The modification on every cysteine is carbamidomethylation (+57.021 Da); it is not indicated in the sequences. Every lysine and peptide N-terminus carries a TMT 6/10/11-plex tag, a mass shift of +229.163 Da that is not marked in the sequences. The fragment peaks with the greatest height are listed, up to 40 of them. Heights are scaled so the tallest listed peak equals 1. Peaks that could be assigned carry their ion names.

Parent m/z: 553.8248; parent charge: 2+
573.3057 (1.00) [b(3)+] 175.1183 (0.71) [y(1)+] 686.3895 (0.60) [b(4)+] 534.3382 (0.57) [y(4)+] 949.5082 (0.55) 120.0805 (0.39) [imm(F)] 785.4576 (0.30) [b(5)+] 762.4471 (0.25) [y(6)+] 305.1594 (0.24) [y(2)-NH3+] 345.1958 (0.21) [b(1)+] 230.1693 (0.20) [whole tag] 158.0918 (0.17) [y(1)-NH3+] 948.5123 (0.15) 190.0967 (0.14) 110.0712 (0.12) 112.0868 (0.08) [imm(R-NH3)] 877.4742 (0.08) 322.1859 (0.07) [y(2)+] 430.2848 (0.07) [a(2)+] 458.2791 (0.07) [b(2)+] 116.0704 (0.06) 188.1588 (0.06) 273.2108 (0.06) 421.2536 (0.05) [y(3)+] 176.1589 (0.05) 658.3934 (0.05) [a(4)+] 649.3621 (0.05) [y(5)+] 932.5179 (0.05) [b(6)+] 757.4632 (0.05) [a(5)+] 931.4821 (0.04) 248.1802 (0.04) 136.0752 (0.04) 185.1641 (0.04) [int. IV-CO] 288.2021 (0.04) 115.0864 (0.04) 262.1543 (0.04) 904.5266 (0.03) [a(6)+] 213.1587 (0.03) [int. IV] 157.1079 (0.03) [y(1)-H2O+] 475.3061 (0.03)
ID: DLDIVFR
Reliability: confident, 99%
Formula: C48[13C]4H84N11[15N]O14
Explained intensity: 78%
Protein: KxDL domain-containing protein (NEMVEDRAFT_v1g207988, A7S7H6)
Location: 113-119
Protein's organism: Nematostella vectensis
Precursor neutral mass: 1105.635 Da

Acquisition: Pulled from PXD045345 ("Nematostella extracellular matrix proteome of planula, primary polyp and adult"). The sample analysed here came from Nematostella vectensis. Experimental condition: material: decellularized mesoglea (extracellular matrix). Protein digestion was performed with trypsin. Instrument = Q Exactive.